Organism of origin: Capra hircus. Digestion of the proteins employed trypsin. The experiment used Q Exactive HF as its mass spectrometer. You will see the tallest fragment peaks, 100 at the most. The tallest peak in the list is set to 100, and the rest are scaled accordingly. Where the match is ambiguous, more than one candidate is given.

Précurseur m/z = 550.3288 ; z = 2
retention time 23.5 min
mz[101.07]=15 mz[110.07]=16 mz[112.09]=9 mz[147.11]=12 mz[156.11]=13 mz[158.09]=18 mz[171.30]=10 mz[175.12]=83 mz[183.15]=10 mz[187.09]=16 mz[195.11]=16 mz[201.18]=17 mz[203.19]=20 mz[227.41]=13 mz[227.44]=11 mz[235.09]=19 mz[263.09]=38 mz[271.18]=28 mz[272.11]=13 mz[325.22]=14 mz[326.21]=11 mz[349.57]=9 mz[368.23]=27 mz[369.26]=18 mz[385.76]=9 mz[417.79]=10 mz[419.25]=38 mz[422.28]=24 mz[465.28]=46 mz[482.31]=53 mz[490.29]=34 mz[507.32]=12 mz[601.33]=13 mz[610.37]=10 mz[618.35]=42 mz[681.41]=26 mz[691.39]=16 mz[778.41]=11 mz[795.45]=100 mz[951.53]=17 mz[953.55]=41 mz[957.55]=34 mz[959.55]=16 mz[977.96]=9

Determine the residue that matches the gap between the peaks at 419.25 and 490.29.
Observed difference: 71.04. Matching residue: alanine (A). Residue mass: 71.04.

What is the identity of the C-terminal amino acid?
R, arginine.

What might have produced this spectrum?
[+304.2054]-NAQPPIR
Certainty: strong, 90%

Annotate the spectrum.
y1 at 175.12, y4 at 482.31, y5 at 610.37, y6 at 681.41, b1 at 419.25, b2 at 490.29, b3 at 618.35, y1-NH3 at 158.09, y2-NH3 at 271.18, y3-NH3 at 368.23, y4-NH3 at 465.28, b3-NH3 at 601.33, int PP at 195.11, immonium Q at 101.07, immonium R-NH3 at 112.09

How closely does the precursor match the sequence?
Using the theoretical m/z of 550.3299, one obtains an error of -2.0 ppm.

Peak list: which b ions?
b1, b2 and b3.